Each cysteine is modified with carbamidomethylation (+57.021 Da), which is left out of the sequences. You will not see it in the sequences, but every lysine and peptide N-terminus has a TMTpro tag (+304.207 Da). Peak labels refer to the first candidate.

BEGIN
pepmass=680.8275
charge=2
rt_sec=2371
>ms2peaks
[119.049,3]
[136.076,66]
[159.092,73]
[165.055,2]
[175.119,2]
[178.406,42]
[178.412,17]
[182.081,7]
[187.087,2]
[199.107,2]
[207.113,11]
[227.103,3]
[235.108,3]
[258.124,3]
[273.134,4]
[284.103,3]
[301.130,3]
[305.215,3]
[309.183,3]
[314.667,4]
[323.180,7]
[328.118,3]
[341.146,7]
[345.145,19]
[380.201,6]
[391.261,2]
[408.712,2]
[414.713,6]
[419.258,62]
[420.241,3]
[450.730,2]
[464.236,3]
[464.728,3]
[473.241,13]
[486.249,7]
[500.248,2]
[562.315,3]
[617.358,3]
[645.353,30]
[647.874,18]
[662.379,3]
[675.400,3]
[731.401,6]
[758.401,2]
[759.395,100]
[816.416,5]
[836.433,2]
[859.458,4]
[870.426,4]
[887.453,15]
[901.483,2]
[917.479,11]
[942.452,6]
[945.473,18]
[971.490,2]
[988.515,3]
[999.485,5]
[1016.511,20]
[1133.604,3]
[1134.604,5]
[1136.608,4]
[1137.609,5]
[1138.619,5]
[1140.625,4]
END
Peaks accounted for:
* 182.081 = y1
* 345.145 = y2
* 419.258 = b1
* 645.353 = b3
* 759.395 = b4
* 945.473 = b5
* 1016.511 = b6
* 999.485 = b6-NH3
* 391.261 = a1
* 617.358 = a3
* 731.401 = a4
* 917.479 = a5
* 988.515 = a6
* 199.107 = int PE-CO
* 207.113 = int AY-CO
* 227.103 = int PE
* 235.108 = int AY
* 258.124 = int WA
* 273.134 = int NW-CO
* 301.130 = int NW
* 341.146 = int PEN
* 136.076 = Y immonium
* 159.092 = W immonium
* 305.215 = intact tag
First choice: NPENWAYY
Match confidence: 0.99
Modified residues: only the fixed ones | Precursor error: -1.1 ppm | Matched intensity: 67% | Bonds covered: 6 of 7 | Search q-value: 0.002 | Measured neutral mass: 1359.640 Da | Cleavage: one end was not made by the enzyme

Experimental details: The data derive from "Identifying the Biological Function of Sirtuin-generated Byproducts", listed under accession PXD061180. The sample material stems from Homo sapiens. The sample: strain: HCT116; material: cell lysate; extract: soluble fraction after 48-58 °C heat gradient; multiplexed treatments: water control, O-acetyl-ADP-ribose, ADP-ribose, nicotinamide, NAD, AMP (1 mM each). The enzyme used for digestion was trypsin. These are HCD spectra acquired on Orbitrap Fusion Lumos.